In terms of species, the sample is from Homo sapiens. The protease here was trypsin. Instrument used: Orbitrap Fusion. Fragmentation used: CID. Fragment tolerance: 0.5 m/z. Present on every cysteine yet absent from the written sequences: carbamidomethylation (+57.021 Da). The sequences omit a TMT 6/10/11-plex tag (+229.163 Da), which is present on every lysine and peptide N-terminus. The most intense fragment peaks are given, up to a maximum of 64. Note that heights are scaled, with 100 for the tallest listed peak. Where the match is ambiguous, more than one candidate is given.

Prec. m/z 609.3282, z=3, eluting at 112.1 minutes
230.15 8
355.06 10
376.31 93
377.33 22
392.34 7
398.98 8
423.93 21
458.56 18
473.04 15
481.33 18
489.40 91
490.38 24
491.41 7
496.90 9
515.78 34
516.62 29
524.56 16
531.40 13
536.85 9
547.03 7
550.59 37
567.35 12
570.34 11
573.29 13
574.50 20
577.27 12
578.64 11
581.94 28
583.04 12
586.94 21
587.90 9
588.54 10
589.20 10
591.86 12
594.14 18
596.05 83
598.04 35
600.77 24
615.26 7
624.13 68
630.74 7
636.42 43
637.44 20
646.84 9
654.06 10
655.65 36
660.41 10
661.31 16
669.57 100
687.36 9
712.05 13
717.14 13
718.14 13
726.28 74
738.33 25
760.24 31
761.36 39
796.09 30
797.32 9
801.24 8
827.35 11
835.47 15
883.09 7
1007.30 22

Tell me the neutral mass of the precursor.
It is 1824.963 Da, since (m/z − 1.00728) × 3 gives that value.

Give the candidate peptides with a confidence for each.
1. HSLSFNDCFLK, probability 99%

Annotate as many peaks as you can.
{"376.31": "y1", "377.33": "y1 13C", "392.34": "b5-H2O 2+", "398.98": "y4 2+", "458.56": "b6 2+", "489.40": "y2", "490.38": "y2 13C", "515.78": "b7 2+", "567.35": "b3", "586.94": "y7 2+ or b8-H2O 2+", "596.05": "b8 2+", "630.74": "y8 2+", "636.42": "y3", "637.44": "y3 13C", "669.57": "b9 2+", "687.36": "y9 2+", "726.28": "b10 2+"}

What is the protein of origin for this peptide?
Hepatocyte nuclear factor 3-beta (FOXA2, Q9Y261), residues 209 to 219.

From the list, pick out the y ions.
y1, y2, y3, y4, y8 and y9.